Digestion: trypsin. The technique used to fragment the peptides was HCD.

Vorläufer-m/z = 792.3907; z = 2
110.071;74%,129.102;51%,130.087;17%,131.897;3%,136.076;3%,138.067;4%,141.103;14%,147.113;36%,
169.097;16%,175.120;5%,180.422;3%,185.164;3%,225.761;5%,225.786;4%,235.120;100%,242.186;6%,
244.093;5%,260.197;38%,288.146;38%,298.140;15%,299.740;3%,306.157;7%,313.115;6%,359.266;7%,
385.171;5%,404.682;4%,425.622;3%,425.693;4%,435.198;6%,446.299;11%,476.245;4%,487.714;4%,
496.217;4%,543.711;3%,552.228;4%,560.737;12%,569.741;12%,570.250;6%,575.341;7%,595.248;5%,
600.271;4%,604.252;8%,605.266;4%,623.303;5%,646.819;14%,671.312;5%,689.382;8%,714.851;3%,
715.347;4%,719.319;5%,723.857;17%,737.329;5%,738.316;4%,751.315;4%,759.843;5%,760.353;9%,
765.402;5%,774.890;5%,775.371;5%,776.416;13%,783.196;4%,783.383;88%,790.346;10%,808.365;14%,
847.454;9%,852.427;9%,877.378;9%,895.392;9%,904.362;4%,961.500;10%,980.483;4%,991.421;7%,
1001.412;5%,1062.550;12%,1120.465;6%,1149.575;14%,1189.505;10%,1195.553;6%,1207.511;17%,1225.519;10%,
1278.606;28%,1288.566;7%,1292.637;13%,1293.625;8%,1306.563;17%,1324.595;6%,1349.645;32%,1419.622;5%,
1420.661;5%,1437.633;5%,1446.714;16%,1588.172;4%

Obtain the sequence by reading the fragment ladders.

With m/z 792.3907 and charge 2+, the precursor has a neutral mass of 1582.767 Da.

y ladder, starting at 19.018 for water plus a proton, read from the C-terminus:
y1 147.113: +128.095 = K
y2 260.197: +113.084 = L/I
y3 359.266: +99.069 = V
y4 446.299: +87.033 = S
y5 575.341: +129.042 = E
y6 689.382: +114.041 = N
y7 776.416: +87.034 = S
y8 847.454: +71.038 = A
y9 961.500: +114.046 = N
y10 1062.550: +101.050 = T
y11 1149.575: +87.025 = S
y12 1278.606: +129.031 = E
y13 1349.645: +71.039 = A
y14 1446.714: +97.069 = P
Last y ion to whole peptide (MH+): 137.06 = H

b ladder as read from the N-terminus, with a proton (1.007) as the base:
b2 235.120: +234.113 = maybe A + Y, or F + S, or H + P; order not shown
b3 306.157: +71.037 = A
b4 435.198: +129.041 = E
b(n) 737.329: +302.131 = a gap of unknown composition
b(n) 808.365: +71.036 = A
b(n) 895.392: +87.027 = S
b(n) 1225.519: +330.127 = a gap of unknown composition
b(n) 1324.595: +99.076 = V
Interval from the last b ion to the full peptide (MH+ less H2O): 241.17 = maybe K + L/I; order not shown

With a calculated mass of 1582.759 Da, HPAESTNASNESVLK is the matched peptide. Telling L from I takes more than these masses.

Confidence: high
Interpreted peaks:
147.113 y_1
260.197 y_2
359.266 y_3
446.299 y_4
575.341 y_5
689.382 y_6
776.416 y_7
847.454 y_8
961.500 y_9
1062.550 y_10
1149.575 y_11
1278.606 y_12
1349.645 y_13
1446.714 y_14
723.857 y_14(2+)
235.120 b_2
306.157 b_3
435.198 b_4
737.329 b_7
808.365 b_8
404.682 b_8(2+)
895.392 b_9
569.741 b_11(2+)
1225.519 b_12
1324.595 b_13
129.102 y_1-18
130.087 y_1-17
242.186 y_2-18
714.851 y_14-18(2+)
715.347 y_14-17(2+)
288.146 b_3-18
605.266 b_6-18
719.319 b_7-18
790.346 b_8-18
877.378 b_9-18
991.421 b_10-18
496.217 b_10-18(2+)
1120.465 b_11-18
560.737 b_11-18(2+)
1207.511 b_12-18
604.252 b_12-18(2+)
1306.563 b_13-18
783.383 p-18(2+)
141.103 internal-PA-28
169.097 internal-PA
244.093 internal-NE
298.140 internal-PAE
385.171 internal-PAES
110.071 immonium H